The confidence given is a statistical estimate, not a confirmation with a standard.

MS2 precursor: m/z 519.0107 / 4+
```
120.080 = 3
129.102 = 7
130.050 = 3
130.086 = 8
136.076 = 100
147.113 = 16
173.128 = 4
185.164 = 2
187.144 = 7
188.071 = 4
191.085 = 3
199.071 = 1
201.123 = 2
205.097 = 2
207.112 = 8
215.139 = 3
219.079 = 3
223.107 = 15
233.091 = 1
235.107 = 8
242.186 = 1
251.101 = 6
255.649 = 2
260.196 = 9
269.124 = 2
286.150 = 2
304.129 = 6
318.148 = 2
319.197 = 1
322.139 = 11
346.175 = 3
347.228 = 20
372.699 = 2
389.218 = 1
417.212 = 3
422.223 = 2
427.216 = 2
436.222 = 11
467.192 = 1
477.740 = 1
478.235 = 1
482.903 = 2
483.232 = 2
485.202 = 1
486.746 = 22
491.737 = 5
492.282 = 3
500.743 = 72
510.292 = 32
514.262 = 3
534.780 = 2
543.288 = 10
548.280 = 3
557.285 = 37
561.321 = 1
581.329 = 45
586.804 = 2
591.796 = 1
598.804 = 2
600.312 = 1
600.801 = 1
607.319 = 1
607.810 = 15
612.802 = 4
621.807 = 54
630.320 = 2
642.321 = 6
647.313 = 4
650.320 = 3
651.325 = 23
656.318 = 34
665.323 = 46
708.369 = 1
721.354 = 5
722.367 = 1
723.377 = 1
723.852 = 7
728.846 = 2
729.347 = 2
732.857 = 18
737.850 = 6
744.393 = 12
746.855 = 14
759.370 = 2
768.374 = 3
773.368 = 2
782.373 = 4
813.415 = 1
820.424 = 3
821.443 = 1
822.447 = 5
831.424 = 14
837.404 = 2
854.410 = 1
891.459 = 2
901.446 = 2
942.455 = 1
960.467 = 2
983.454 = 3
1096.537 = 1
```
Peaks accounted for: y1+ at 147.113, y2+ at 260.196, y3+ at 347.228, y4+ at 510.292, y4++ at 255.649, y5+ at 581.329, y6+ at 744.393, y6++ at 372.699, y7+ at 831.424, y8+ at 960.467, b2+ at 286.150, b4+ at 514.262, b7++ at 436.222, b8++ at 500.743, b9++ at 557.285, b10++ at 621.807, b11++ at 665.323, b12++ at 746.855, b13++ at 782.373, y1-H2O+ at 129.102, y1-NH3+ at 130.086, y2-H2O+ at 242.186, y4-H2O+ at 492.282, y7-H2O+ at 813.415, y8-H2O+ at 942.455, b2-NH3+ at 269.124, b7-NH3+ at 854.410, b7-H2O++ at 427.216, b8-NH3+ at 983.454, b8-H2O++ at 491.737, b9-NH3+ at 1096.537, b9-H2O++ at 548.280, b10-H2O++ at 612.802, b11-H2O++ at 656.318, b12-H2O++ at 737.850, b13-H2O++ at 773.368, internal SI-CO at 173.128, internal SI at 201.123, internal YA-CO at 207.112, internal SY-CO at 223.107, internal SY-H2O at 233.091, internal YA at 235.107, internal SY at 251.101, internal SYA-H2O at 304.129, internal SYA at 322.139, internal SYAY at 485.202, immonium Y at 136.076
Suggested sequence: ERVESRNELESYAYSIK, 0.99
PTMs: none | Molecular formula: C89H141N25O32 | Monoisotopic mass: 2072.0174 Da | Precursor mass error: -1.8 ppm | Bond coverage: 12 of 16 | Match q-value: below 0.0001 | Stretches of unproven order: E1-R2, V3-E4, S5-N7

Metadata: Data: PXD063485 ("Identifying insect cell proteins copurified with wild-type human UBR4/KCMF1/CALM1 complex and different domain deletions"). The sample was taken from Trichoplusia ni. Recorded for this sample: strain: High Five cells; material: purified recombinant human UBR4/KCMF1/CALM1 complex with copurified insect proteins; extract: HisTrap affinity and size-exclusion purification. Enzyme: trypsin. Instrument: Orbitrap Exploris 480; fragmentation: HCD.